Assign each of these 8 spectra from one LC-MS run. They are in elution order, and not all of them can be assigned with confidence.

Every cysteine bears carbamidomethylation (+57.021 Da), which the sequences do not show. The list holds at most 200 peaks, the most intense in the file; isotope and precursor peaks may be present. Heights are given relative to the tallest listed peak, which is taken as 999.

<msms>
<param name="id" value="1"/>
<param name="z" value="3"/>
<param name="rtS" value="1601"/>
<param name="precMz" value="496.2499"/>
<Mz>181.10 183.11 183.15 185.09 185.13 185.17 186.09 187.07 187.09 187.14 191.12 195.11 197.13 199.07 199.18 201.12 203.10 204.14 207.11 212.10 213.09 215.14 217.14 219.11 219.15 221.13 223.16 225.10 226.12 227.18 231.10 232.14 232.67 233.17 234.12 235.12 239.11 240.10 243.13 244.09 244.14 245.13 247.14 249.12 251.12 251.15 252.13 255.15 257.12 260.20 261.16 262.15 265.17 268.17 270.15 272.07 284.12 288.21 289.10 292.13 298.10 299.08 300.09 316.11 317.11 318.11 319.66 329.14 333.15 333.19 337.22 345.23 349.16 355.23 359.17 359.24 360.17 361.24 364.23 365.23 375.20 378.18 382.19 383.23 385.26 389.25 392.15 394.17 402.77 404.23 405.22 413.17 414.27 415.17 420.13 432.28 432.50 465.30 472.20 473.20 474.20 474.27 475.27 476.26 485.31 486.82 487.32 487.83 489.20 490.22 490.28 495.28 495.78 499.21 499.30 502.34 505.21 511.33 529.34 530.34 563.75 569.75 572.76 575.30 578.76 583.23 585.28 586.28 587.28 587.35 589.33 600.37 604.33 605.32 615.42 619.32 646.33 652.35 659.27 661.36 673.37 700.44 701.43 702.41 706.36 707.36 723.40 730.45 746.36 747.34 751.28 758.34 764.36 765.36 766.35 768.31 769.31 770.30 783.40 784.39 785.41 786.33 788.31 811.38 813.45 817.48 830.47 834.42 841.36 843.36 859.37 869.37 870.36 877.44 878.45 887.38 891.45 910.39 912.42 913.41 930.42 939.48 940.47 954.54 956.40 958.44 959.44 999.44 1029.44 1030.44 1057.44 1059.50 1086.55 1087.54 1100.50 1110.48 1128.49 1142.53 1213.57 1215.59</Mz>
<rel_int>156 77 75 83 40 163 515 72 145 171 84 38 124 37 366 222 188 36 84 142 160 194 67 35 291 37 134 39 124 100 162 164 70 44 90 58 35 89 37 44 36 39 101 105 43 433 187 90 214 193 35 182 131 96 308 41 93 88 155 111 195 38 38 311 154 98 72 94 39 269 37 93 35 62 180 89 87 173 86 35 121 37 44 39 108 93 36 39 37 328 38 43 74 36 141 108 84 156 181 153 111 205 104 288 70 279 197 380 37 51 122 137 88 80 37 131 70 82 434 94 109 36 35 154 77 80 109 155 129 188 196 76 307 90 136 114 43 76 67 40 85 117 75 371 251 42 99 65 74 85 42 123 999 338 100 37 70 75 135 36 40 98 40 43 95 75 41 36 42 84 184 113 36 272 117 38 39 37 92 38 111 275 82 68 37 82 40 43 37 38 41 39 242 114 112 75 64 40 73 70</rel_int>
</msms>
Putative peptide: VATEFSETAPATLK, carrying a sodium ion in place of a proton (+21.982 Da) at an undetermined site
ID confidence: 40%
Fragment matches: 529.34 (y5), 939.48 (y9), 1086.55 (y10), 260.20 (y2), 361.24 (y3), 265.17 (y5 2+), 758.34 (a7), 1087.54 (y10 M+1), 869.37 (b8-H2O), 432.28 (y4), 786.33 (b7), 530.34 (y5 M+1), 511.33 (y5-H2O), 600.37 (y6), 414.27 (y4-H2O), 1215.59 (y11), 887.38 (b8), 768.31 (b7-H2O)

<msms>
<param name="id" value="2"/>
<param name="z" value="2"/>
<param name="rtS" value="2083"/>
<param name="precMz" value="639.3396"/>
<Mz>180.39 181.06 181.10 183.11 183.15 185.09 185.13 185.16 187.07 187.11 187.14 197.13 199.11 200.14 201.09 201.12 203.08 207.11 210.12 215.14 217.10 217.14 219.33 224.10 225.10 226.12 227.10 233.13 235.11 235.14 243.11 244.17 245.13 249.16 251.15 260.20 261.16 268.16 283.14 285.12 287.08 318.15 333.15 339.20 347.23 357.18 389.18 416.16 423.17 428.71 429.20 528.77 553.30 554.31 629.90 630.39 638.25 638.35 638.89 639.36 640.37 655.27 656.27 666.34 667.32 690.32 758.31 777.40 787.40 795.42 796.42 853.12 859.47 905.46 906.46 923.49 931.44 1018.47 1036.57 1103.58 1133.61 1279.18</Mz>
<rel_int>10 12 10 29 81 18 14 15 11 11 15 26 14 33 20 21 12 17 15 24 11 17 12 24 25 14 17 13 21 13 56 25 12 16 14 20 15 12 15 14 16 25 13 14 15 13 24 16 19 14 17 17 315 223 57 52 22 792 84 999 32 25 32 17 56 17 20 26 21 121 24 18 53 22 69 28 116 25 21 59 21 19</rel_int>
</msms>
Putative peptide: GSPIQPTLDSLK and a sodium ion in place of a proton (+21.982 Da), position not fixed by the fragments
ID confidence: 90%
Fragment matches: 795.42 (y7), 931.44 (b9), 906.46 (y8-NH3), 923.49 (y8), 777.40 (y7-H2O), 1018.47 (b10), 224.10 (b3-H2O), 796.42 (y7 M+1), 905.46 (y8-H2O), 1036.57 (y9), 1133.61 (y10), 260.20 (y2), 347.23 (y3), 339.20 (PIQ internal)

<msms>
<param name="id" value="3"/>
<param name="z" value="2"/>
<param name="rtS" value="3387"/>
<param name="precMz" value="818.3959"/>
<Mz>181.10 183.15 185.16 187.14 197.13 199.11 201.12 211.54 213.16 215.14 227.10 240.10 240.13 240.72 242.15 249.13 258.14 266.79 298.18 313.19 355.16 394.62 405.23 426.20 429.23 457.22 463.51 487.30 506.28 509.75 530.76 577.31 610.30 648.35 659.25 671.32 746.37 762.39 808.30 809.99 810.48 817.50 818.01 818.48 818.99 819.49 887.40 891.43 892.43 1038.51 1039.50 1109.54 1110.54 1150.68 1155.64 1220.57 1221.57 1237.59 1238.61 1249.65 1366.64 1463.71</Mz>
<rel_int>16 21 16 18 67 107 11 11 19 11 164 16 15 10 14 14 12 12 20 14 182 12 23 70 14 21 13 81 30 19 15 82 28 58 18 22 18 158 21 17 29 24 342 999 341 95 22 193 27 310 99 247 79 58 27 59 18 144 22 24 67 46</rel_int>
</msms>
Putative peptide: ATPEQAFENAATVMR
ID confidence: 99%
Formula: C69H110N20O24S
Share of listed intensity explained: 47%
Peptide ends: one end was not made by the enzyme
Order not fixed by the main ion series: A1-T2, V13-R15
Fragment matches: 1038.51 (y9), 1109.54 (y10), 891.43 (y8), 355.16 (PEQ internal), 227.10 (PE internal), 762.39 (y7), 1237.59 (y11), 199.11 (TP internal), 1039.50 (y9 M+1), 577.31 (y5), 1110.54 (y10 M+1), 426.20 (PEQA internal), 1366.64 (y12), 1220.57 (y11-NH3), 648.35 (y6), 1463.71 (y13), 506.28 (y4), 610.30 (y11-H2O 2+), 892.43 (y8 M+1), 405.23 (y3), 1238.61 (y11 M+1), 1221.57 (y11-NH3 M+1), 181.10 (TP-H2O internal), 242.15 (a3), 201.12 (TV internal)

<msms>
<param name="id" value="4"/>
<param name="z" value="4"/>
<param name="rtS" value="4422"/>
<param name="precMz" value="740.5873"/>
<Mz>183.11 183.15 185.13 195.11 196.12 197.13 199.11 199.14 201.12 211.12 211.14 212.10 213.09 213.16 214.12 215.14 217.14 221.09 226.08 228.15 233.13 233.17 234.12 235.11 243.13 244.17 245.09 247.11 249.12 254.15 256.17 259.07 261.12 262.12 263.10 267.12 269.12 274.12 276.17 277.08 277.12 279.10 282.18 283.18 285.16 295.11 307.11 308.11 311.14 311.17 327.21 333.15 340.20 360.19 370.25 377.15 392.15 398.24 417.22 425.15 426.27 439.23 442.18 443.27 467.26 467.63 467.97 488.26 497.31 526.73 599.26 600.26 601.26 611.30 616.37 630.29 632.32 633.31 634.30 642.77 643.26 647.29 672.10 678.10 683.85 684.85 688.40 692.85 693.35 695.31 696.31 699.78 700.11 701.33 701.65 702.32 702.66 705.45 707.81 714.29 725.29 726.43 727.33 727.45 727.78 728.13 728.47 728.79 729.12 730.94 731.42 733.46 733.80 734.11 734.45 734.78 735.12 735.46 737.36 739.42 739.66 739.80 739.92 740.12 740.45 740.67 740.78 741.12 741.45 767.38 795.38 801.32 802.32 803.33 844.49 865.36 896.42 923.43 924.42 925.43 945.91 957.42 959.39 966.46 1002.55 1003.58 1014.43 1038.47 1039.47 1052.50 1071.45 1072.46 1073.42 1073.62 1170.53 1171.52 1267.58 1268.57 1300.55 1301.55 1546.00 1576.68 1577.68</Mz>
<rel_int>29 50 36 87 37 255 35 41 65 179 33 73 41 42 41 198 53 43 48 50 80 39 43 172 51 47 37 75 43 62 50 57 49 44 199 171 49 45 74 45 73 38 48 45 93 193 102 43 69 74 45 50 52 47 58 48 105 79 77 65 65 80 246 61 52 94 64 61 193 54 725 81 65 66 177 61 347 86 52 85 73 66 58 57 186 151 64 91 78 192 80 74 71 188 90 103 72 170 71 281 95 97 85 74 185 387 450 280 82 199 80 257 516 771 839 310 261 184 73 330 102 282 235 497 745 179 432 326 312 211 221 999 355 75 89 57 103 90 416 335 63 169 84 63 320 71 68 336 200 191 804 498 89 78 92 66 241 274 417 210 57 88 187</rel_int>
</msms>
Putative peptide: ARPYSGYENFDFEIPVGGGVSDCYTR isolated at M+3
ID confidence: 99%
Formula: C131H186N34O43S
Share of listed intensity explained: 34%
Order not fixed by the main ion series: A1-R2, P3-Y4, S5-G6, F10-D11, F12-E13, G19-V20, T25-R26
Fragment matches: 801.32 (y6), 1071.45 (y10), 599.26 (y4), 1072.46 (y10 M+1), 1300.55 (b11), 924.42 (b8), 802.32 (y6 M+1), 632.32 (b6), 1038.47 (b9), 925.43 (b8 M+1), 714.29 (y5), 1268.57 (y12 M+1), 442.18 (y7-NH3 2+), 1267.58 (y12), 795.38 (b7), 1301.55 (b11 M+1), 1039.47 (b9 M+1), 1577.68 (b13 M+1), 211.12 (b2-NH3), 957.42 (y8), 392.15 (DFE internal), 896.42 (a8), 1170.53 (y11), 1576.68 (b13), 439.23 (y3), 803.33 (y6 M+2), 311.17 (PVGG internal), 276.17 (y2), 1014.43 (y9), 1171.52 (y11 M+1), 425.15 (CYT internal), 254.15 (PVG internal), 488.26 (b4), 634.30 (y12 2+), 467.26 (PVGGGV internal), 228.15 (b2), 377.15 (NFD internal), 214.12 (VGG internal)

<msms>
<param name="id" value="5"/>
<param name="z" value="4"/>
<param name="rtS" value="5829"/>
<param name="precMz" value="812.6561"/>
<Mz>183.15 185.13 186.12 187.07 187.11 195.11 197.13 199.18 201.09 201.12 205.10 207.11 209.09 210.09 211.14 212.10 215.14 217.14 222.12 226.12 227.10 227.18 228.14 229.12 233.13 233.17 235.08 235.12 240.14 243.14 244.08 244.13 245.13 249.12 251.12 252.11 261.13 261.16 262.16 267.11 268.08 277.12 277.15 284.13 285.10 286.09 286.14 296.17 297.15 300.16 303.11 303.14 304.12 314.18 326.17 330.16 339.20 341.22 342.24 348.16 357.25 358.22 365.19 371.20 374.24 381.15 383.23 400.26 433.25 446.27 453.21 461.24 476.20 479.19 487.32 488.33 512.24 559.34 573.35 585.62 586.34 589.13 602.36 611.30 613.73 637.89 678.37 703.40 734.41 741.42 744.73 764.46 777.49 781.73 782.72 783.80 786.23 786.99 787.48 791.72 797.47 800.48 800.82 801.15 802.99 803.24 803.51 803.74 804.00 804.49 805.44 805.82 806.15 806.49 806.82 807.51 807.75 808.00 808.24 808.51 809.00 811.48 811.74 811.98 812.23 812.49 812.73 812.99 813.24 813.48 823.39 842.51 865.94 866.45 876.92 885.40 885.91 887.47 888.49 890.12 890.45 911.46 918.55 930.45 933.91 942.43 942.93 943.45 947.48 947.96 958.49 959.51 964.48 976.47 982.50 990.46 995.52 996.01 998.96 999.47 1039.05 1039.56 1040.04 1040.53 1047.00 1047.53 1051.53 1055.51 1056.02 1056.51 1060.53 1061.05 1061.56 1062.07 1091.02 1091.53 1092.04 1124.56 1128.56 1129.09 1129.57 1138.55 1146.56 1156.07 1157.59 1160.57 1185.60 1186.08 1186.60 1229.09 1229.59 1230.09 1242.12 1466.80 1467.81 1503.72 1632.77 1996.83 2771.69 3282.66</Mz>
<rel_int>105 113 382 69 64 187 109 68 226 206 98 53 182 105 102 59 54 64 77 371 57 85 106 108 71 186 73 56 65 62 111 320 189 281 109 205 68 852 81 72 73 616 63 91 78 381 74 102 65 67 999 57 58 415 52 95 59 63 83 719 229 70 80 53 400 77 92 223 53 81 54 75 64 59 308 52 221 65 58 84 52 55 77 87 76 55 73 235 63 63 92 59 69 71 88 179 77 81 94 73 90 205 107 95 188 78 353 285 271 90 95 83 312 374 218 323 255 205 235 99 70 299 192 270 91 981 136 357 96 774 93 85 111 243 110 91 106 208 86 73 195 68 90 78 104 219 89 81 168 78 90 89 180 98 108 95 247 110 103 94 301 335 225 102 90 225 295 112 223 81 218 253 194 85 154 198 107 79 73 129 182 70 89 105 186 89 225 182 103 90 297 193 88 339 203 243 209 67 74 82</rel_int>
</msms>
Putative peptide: NGMFEAIINHESEQIRPLDNAYTDILNK isolated at M+2
ID confidence: 90%
Formula: C141H221N39O47S
Share of listed intensity explained: 21%
Order not fixed by the main ion series: N1-M3, F4-I7, H10-E11, S12-E13, Q14-D19, N20-A21, N27-K28
Fragment matches: 303.11 (b3), 261.16 (y2), 348.16 (FEA internal), 374.24 (y3), 286.09 (b3-NH3), 244.13 (y2-NH3), 487.32 (y4), 1051.53 (y9), 995.52 (y17 2+), 866.45 (y7), 703.40 (y6), 1185.60 (y20 2+), 887.47 (y15 2+), 990.46 (b9), 330.16 (TDI internal), 1146.56 (b20-NH3 2+), 1242.12 (y21 2+), 262.16 (y2 M+1), 365.19 (INH internal), 285.10 (b3-H2O), 381.15 (NHE internal), 602.36 (y5), 461.24 (FEAI internal), 1128.56 (y19 2+), 341.22 (IIN internal), 479.19 (MFEA internal), 304.12 (b3 M+1), 326.17 (PLD internal), 488.33 (y4 M+1)

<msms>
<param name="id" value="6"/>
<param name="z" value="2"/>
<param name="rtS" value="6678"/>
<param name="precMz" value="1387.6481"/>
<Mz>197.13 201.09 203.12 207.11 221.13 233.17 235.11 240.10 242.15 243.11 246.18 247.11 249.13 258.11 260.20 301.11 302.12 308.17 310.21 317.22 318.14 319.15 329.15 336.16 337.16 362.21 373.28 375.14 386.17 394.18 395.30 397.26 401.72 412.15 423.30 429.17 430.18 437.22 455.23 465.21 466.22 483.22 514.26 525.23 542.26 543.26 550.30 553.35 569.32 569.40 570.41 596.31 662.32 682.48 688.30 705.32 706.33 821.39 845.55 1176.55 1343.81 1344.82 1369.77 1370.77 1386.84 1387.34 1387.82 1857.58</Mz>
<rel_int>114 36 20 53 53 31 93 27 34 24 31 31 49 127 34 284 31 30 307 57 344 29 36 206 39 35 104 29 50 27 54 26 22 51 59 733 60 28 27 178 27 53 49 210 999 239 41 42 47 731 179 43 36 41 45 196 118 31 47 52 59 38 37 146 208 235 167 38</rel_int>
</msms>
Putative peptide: AYTFIWGMVGENQVFDDMDHVAVK isolated at M+2
ID confidence: 90%
Formula: C126H182N30O37S2
Share of listed intensity explained: 16%
Order not fixed by the main ion series: A1-Y2, W6-V14, F15-D19, H20-V21, V23-K24
Fragment matches: 318.14 (b3-H2O), 336.16 (b3), 465.21 (b4-H2O), 235.11 (b2), 317.22 (y3), 483.22 (b4), 207.11 (a2), 1176.55 (y10), 596.31 (b5), 553.35 (y5), 337.16 (b3 M+1), 246.18 (y2), 821.39 (b7-H2O), 319.15 (b3-H2O M+1)

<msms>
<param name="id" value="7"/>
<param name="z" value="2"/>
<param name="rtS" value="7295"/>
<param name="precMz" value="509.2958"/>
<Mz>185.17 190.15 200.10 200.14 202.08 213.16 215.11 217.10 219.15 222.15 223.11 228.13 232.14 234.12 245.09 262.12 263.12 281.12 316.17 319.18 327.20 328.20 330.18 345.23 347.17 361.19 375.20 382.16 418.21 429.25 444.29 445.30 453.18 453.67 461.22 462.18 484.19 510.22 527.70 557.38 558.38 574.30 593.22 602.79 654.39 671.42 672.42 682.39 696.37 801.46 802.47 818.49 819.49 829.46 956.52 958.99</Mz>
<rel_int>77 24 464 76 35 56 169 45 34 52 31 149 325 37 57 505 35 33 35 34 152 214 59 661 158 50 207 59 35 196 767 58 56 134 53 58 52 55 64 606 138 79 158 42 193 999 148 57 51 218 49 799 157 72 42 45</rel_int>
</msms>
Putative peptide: [Carbamyl]-GVFNLVLGR
ID confidence: 90%
Formula: C46H76N14O12
Share of listed intensity explained: 82%
Order not fixed by the main ion series: G1-V2, G8-R9
Fragment matches: 671.42 (y6), 818.49 (y7), 444.29 (y4), 345.23 (y3), 557.38 (y5), 262.12 (FN internal), 200.10 (b2), 232.14 (y2), 801.46 (y7-NH3), 328.20 (y3-NH3), 375.20 (FNL internal), 654.39 (y6-NH3), 215.11 (y2-NH3), 347.17 (b3), 819.49 (y7 M+1), 327.20 (NLV internal), 228.13 (NL internal), 672.42 (y6 M+1), 558.38 (y5 M+1), 574.30 (b5), 185.17 (LV-CO internal), 200.14 (NL-CO internal), 445.30 (y4 M+1), 213.16 (LV internal), 461.22 (b4), 361.19 (VFN internal), 802.47 (y7-NH3 M+1), 234.12 (FN-CO internal), 263.12 (FN internal M+1)

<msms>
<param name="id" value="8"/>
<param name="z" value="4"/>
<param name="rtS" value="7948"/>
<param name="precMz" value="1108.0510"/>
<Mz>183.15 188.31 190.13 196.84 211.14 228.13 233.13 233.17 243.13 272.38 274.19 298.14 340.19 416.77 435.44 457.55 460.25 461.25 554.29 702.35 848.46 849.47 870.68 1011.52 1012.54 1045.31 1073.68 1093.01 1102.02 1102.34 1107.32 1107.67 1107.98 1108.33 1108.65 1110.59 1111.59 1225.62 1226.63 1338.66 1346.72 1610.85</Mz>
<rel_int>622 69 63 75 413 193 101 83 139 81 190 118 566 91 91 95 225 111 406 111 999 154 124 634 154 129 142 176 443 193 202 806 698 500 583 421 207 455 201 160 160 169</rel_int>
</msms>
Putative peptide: IAPIFFNTMEDAGALPIEVDVSNLNM[Oxidation]GDVIDVYPYKGEVR isolated at M+1
ID confidence: 30%
Also possible: IAPIFFNTM[Oxidation]EDAGALPIEVDVSNLNMGDVIDVYPYKGEVR isolated at M+1 (confidence 20%)
The site of the modification is ambiguous.
Fragment matches (first sequence): 848.46 (y7), 1011.52 (y8), 340.19 (PIE internal), 1225.62 (y10), 1110.59 (y9), 554.29 (PIEVD internal), 460.25 (y4), 1111.59 (y9 M+1), 1226.63 (y10 M+1), 274.19 (y2), 849.47 (y7 M+1), 461.25 (y4 M+1)

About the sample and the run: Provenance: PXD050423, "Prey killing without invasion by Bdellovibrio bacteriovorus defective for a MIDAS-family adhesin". Experimental condition: organism: Escherichia coli prey with Bdellovibrio bacteriovorus predator; strain: B. bacteriovorus HD100 Δbd0875 on E. coli S17-1; material: empty bdelloplasts enriched by Percoll gradient; genotype: predator deletion of bd0875 (MIDAS adhesin). Enzyme: trypsin. Fragmentation: HCD; instrument: Q Exactive.